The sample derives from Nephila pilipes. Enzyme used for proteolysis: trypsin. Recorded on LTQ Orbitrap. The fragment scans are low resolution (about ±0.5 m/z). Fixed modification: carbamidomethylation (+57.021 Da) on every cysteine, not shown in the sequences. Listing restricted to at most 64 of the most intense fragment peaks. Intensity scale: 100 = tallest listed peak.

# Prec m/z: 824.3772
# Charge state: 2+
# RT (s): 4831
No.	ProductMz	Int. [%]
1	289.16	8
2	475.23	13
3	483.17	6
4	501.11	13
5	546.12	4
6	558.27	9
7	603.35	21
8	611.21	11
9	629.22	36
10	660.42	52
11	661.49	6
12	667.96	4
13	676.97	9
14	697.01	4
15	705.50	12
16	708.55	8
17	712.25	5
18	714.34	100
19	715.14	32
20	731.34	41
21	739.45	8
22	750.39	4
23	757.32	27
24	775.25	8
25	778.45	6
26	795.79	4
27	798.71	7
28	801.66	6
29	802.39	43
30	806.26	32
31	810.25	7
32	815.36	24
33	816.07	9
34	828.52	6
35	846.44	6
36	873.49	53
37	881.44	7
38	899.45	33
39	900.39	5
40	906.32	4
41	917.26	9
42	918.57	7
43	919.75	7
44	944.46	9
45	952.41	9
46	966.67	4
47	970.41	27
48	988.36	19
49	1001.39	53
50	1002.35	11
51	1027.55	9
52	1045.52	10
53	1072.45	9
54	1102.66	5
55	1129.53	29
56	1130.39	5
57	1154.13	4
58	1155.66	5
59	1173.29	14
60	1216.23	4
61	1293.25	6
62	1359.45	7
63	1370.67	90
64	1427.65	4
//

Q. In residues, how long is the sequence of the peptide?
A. It contains 21 residues.

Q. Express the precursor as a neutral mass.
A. The expression (m/z − 1.00728) × 2 evaluates to 1646.740 Da.

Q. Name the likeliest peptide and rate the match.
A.
1. GYGPGSGAGAAAAGGAGEGGR, probability 99%

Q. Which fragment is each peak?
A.
289.16  y3
475.23  y5
501.11  b6-H2O or y13^2+
546.12  y6
558.27  b7-H2O
603.35  y7
629.22  b8-H2O
660.42  y8
661.49  y8 13C
676.97  y18-H2O^2+
705.50  y19-H2O^2+
714.34  y19^2+ or y9-NH3
731.34  y9
757.32  b10-H2O
775.25  b10
795.79  y20^2+
802.39  y10
815.36  p-H2O^2+
846.44  b11
873.49  y11
899.45  b12-H2O
900.39  b12-H2O 13C
944.46  y12
970.41  b13-H2O
988.36  b13
1001.39  y13
1002.35  y13 13C
1027.55  b14-H2O
1045.52  b14
1072.45  y14
1129.53  y15
1130.39  y15 13C
1155.66  b16-H2O
1359.45  b18
1370.67  y18
1427.65  y19

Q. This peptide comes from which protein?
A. Major ampullate spidroin 3C variant 1 (MaSp3C1, A0A8X6USJ2), residues 494 to 514.

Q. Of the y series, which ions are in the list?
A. y3, y5, y6, y7, y8, y9, y10, y11, y12, y13, y14, y15, y18, y19 and y20.